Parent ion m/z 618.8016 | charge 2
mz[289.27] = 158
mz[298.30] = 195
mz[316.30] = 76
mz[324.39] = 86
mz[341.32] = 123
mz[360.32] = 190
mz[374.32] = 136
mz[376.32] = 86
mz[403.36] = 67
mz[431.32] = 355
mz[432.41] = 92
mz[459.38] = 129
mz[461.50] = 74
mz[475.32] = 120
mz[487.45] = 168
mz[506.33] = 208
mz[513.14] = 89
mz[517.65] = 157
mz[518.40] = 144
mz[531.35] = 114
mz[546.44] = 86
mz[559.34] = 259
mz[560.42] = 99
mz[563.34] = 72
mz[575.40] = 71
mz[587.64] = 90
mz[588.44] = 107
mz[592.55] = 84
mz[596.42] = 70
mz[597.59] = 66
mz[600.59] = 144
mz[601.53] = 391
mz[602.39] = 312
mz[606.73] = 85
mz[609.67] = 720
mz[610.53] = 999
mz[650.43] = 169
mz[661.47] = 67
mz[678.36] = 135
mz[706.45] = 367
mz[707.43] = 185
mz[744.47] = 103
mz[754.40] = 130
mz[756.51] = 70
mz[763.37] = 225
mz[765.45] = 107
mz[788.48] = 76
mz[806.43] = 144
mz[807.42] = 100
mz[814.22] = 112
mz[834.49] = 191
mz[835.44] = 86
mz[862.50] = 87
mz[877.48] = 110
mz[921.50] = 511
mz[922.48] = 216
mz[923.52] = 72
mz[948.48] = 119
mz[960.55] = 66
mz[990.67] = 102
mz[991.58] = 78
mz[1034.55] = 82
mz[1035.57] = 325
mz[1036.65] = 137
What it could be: {"DSISQFQAANR": "firm, 99%"}
PTMs: none
Monoisotopic mass: 1235.5895 Da
Error: -0.7 ppm
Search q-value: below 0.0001
Measured neutral mass: 1235.589 Da
Residues whose order the peaks leave open: D1-S2, N10-R11
Labelled peaks:
- precursor-H2O 2+, 609.67
- y8, 921.50
- y6, 706.45
- y4, 431.32
- y5, 559.34
- y8 13C, 922.48
- b3-H2O, 298.30
- y7, 834.49
- y3, 360.32
- y6 13C, 707.43
- y2, 289.27
- b7, 806.43
- b6, 678.36
- b9, 948.48
- b5, 531.35
- b8, 877.48
- y5 13C, 560.42
- y4 13C, 432.41
- y7 13C, 835.44
- y9, 1034.55
- b3, 316.30
- b7-H2O, 788.48
- y8 2+, 461.50
- b6-NH3, 661.47
- b4, 403.36

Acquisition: The study covers Bathymodiolus thermophilus and Bathymodiolus azoricus. Sample details: material: gill tissue. The protease used was trypsin. Expect fragment mass errors of up to 0.5 m/z.